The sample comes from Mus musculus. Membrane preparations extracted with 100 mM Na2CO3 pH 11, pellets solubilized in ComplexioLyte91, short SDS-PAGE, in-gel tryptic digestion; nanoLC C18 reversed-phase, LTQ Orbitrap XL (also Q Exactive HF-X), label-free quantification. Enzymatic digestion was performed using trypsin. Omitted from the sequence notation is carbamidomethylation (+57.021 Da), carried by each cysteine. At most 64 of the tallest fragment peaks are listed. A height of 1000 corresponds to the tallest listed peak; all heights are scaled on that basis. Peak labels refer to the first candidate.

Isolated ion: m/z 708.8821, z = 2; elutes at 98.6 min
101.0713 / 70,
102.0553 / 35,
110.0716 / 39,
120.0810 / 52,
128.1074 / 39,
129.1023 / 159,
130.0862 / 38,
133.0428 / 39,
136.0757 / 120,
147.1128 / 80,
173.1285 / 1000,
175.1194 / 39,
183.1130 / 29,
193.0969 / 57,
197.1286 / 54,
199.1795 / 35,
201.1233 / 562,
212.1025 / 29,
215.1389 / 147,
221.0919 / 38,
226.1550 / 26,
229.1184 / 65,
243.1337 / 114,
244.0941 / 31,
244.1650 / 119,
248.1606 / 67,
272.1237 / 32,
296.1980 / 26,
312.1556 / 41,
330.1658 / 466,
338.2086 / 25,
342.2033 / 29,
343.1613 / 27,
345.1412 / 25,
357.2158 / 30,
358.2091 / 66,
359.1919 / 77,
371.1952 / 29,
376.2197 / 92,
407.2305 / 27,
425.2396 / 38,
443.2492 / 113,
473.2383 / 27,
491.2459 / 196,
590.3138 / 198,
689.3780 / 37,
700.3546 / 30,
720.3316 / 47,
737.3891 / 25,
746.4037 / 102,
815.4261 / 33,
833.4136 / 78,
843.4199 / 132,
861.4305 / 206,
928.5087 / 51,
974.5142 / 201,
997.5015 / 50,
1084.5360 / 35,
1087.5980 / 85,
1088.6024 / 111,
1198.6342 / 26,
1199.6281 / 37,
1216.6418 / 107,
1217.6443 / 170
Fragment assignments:
147.1128 → y1 +K
248.1606 → y2 +T
376.2197 → y3 +Q
491.2459 → y4 +D
590.3138 → y5 +V
689.3780 → y6 +V
746.4037 → y7 +G
861.4305 → y8 +S[+27.9949]
974.5142 → y9 +L
1087.5980 → y10 +L
1216.6418 → y11 +E
201.1233 → b2 +TV
330.1658 → b3 +E
443.2492 → b4 +L
129.1023 → y1-18
130.0862 → y1-17
358.2091 → y3-18
359.1919 → y3-17
473.2383 → y4-18
843.4199 → y8-18
1198.6342 → y11-18
183.1130 → b2-18
312.1556 → b3-18
425.2396 → b4-18
173.1285 → a2
215.1389 → int EL-28
229.1184 → int VE
243.1337 → int EL
244.0941 → int DQ
272.1237 → int S[+27.9949]GV
342.2033 → int VEL
343.1613 → int VDQ
345.1412 → int DQT
371.1952 → int S[+27.9949]GVV
101.0713 → Imm-Q
102.0553 → Imm-E
1088.6024 → y10+i
1199.6281 → y11-18+i
Sequence: TVELLS[+27.9949]GVVDQTK
Reliability: highly likely, 90%
Mods: formylation on S6
Error: -0.8 ppm
Matched intensity: 79%
Protein match: Electrogenic aspartate/glutamate antiporter SLC25A13, mitochondrial (Slc25a13, Q9QXX4)
Species: Mus musculus
Measured neutral mass: 1415.750 Da
Order taken from the database: T1-V2